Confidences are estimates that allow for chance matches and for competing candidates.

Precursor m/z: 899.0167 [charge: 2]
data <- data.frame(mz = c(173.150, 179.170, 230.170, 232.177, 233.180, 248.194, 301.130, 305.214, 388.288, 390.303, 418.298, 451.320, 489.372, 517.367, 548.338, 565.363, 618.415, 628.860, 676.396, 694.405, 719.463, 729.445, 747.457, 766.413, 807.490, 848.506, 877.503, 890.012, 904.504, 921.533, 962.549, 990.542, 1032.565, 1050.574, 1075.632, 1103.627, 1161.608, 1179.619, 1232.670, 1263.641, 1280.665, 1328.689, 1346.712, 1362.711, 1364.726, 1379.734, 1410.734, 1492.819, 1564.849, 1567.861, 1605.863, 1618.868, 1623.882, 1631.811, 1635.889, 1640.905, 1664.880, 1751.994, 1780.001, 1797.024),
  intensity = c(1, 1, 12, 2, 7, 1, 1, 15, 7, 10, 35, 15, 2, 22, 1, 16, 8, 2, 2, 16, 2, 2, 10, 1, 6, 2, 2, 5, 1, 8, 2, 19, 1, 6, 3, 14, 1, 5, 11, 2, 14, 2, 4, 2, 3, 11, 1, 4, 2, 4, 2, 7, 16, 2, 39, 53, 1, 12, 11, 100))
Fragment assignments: 1797.024 precursor, 418.298 b1, 517.367 b2, 990.542 b6, 694.405 y3, 565.363 y2, 305.214 tag ion, 451.320 y1, 1103.627 b7, 1280.665 y8, 1232.670 b8, 1379.734 y9, 390.303 a1, 747.457 b4, 921.533 y5, 618.415 b3, 1050.574 y6, 807.490 y4, 1179.619 y7, 890.012 precursor-H2O(2+), 1346.712 b9, 1075.632 a7, 676.396 y3-H2O, 489.372 a2, 962.549 a6, 1362.711 y9-NH3, 1263.641 y8-NH3, 729.445 b4-H2O, 719.463 a4, 904.504 y5-NH3, 1161.608 y7-H2O, 548.338 y2-NH3, 1032.565 y6-H2O
Potential peptides:
1. [TMTpro]-LVTEENIENK[TMTpro]: very high
PTMs: a TMTpro tag on the N-terminus and a TMTpro tag on K10
Elemental formula: C66[13C]14H135N15[15N]4O26
Calculated mass: 1796.0177 Da
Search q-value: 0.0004
Observed mass: 1796.019 Da

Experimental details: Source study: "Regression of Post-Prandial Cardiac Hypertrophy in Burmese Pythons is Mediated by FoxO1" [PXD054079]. This one is from Python bivittatus. Ventricle lysed in SDS buffer, reduced/alkylated, SP3 digestion with Lys-C/trypsin, TMTpro 16-plex labelling, high-pH reversed-phase fractionation into 12 fractions, nano C18 LC on Q Exactive HF-X, HCD MS2 data-dependent top-15. Experimental condition: material: heart ventricle tissue; mixed: pooled feeding timepoints (TMT multiplex). The peptides come from proteins digested with trypsin. The data come from Q Exactive HF-X. Fragment m/z values are singly charged equivalents where a charge could be assigned, and as recorded otherwise.